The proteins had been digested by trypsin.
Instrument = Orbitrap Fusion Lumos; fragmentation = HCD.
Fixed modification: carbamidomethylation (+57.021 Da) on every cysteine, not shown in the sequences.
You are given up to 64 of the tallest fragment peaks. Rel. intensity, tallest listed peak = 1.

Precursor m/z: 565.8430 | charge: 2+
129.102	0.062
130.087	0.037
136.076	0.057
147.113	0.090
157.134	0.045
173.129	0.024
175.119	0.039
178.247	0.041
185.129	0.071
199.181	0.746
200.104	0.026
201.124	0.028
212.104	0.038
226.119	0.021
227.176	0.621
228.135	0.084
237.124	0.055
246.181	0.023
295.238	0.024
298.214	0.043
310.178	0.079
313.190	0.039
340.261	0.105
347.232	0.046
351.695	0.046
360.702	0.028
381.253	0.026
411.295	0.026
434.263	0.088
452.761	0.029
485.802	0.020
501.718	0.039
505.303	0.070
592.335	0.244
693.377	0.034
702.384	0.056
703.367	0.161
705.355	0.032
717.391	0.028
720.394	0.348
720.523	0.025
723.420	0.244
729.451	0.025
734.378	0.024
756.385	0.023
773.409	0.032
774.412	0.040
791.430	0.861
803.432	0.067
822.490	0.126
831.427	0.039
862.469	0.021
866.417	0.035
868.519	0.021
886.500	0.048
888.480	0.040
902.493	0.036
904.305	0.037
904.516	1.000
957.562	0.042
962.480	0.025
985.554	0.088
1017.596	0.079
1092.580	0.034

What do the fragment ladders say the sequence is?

Since the precursor at m/z 565.8430 has charge 2+, its neutral mass is 1129.671 Da.

y series, C-terminal residue first, counted from water plus a proton (19.018):
y1 147.113: +128.095 = K
y2 246.181: +99.068 = V
y3 347.232: +101.051 = T
y4 434.263: +87.031 = S
y5 505.303: +71.040 = A
y6 592.335: +87.032 = S
y7 720.394: +128.059 = Q
y8 791.430: +71.036 = A
y9 904.516: +113.086 = L/I
y10 1017.596: +113.080 = L/I
Whole peptide (MH+) minus the last y ion: 113.08 = L/I

b ladder as read from the N-terminus, with a proton (1.007) as the base:
b2 227.176: +226.169 = possibly L/I + L/I
b3 340.261: +113.085 = L/I
b4 411.295: +71.034 = A

The peptide assignment is LLLAQSASTVK, for which the calculated mass is 1129.671 Da. The mass differences alone cannot distinguish L from I.

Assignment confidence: 0.99
What each peak is: y9 at 904.52, y8 at 791.43, a2 at 199.18, b2 at 227.18, y7 at 720.39, y6 at 592.34, y7-NH3 at 703.37, b3 at 340.26, y1 at 147.11, y4 at 434.26, y10 at 1017.60, int LA at 185.13, y5 at 505.30, y1-H2O at 129.10, y7-H2O at 702.38, y9-H2O at 886.50, y3 at 347.23, y7-H2O++ at 351.70, int LA-CO at 157.13, int LLA at 298.21, y8-NH3 at 774.41, int LAQ at 313.19, y1-NH3 at 130.09, y8-H2O at 773.41, y9++ at 452.76, int TV at 201.12, y7++ at 360.70, b4 at 411.30, int AQ at 200.10, int TV-CO at 173.13, y2 at 246.18